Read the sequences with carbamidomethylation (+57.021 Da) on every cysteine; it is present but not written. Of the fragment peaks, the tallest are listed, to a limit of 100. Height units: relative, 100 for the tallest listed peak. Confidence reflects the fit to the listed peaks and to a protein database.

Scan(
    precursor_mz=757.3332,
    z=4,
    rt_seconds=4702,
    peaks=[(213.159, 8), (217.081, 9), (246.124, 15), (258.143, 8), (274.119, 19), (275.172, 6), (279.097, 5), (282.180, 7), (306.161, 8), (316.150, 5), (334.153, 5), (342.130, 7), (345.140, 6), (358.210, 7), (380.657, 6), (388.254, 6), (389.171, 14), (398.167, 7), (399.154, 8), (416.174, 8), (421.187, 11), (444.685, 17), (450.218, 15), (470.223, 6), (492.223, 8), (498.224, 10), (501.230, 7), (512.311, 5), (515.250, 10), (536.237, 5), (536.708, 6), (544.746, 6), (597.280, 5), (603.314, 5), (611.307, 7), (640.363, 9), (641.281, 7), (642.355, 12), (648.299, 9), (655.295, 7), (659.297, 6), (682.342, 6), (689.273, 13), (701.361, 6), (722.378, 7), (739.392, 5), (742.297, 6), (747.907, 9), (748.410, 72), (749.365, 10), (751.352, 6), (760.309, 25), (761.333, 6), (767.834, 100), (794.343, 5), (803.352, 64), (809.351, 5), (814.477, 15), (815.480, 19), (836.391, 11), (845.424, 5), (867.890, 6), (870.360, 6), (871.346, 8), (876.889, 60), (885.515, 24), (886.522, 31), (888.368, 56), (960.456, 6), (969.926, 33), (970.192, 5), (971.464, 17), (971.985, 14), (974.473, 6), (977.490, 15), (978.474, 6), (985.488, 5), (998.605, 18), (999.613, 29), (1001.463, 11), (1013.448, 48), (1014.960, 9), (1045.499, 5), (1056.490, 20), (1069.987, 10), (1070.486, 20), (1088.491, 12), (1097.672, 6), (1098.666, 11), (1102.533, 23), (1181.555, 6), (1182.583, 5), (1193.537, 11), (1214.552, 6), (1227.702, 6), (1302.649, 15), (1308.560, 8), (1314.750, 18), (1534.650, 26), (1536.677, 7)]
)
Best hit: NDKDSEAQISWFAPEDHGYGTEVSSEK - 99%
Modified residues: none
Formula: C130H188N34O50
Intensity explained: 54%
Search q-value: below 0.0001
Peak labels: internal SE = 217.081, internal SW-CO = 246.124, y2-H2O = 258.143, internal SW = 274.119, internal WF-CO = 306.161, internal EVS = 316.150, internal WF = 334.153, internal PED = 342.130, b6^2 = 345.140, b7^2 = 380.657, internal SEAQ = 416.174, internal SWF = 421.187, b8^2 = 444.685, y4 = 450.218, b9-H2O^2 = 492.223, b9^2 = 501.230, b10-NH3^2 = 536.237, b10^2 = 544.746, y11^2 = 597.280, b6 = 689.273, b7-H2O = 742.297, b7 = 760.309, y14^2 = 767.834, y15-H2O^2 = 794.343, y15^2 = 803.352, y8 = 836.391, y16-H2O^2 = 867.890, b8-H2O = 870.360, b8-NH3 = 871.346, y16^2 = 876.889, b8 = 888.368, y17^2 = 969.926, b9 = 1001.463, y18^2 = 1013.448, y10 = 1056.490, y19^2 = 1069.987, b10-H2O = 1070.486, b10 = 1088.491, y11 = 1193.537, y12 = 1308.560, y14 = 1534.650

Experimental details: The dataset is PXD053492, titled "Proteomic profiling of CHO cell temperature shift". organism=Cricetulus griseus. The sample: strain: CHO-K1 (monoclonal antibody producing); material: cells; medium: SFM-II; treatment: 37 °C (no shift). Enzymatic digestion was performed using trypsin. The instrument in this experiment was Orbitrap Eclipse; ions were fragmented by HCD.